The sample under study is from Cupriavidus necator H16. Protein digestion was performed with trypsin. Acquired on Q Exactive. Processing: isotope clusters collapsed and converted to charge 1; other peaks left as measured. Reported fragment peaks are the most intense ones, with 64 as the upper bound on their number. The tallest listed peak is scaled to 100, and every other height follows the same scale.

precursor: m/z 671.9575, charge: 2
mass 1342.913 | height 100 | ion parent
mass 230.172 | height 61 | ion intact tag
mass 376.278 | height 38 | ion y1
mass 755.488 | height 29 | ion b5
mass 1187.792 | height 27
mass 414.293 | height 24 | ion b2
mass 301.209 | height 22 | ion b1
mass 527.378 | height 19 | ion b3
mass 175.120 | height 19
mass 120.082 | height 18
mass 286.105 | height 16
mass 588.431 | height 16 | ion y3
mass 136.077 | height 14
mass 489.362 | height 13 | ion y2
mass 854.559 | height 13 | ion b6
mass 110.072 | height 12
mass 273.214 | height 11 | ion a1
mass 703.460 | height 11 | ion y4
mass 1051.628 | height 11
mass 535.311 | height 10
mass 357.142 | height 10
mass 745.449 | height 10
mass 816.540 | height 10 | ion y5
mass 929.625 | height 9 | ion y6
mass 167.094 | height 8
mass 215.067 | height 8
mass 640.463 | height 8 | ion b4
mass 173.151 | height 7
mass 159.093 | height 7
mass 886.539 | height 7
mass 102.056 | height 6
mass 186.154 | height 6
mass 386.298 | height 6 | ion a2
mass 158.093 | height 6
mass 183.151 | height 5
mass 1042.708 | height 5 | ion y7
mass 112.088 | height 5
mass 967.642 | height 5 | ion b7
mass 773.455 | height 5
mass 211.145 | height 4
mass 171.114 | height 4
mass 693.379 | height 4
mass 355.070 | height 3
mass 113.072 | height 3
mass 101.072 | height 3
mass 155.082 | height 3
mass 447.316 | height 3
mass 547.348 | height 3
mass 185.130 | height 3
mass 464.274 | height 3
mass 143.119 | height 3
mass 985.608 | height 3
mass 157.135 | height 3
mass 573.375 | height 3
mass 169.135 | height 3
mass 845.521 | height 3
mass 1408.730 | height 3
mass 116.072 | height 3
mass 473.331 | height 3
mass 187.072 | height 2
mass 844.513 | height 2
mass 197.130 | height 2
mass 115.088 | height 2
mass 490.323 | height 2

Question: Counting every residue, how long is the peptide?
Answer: Number of residues: 8.

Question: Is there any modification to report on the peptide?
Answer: Yes, as follows: a TMT 6/10/11-plex tag on the N-terminus and a TMT 6/10/11-plex tag on K8.

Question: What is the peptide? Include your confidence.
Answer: [TMT6plex]-ALLLDVIK[TMT6plex]
ID confidence: 0.99

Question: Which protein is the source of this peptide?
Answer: Type IV pilus assembly protein PilB (pilB, Q0K6P2), residues 316 to 323.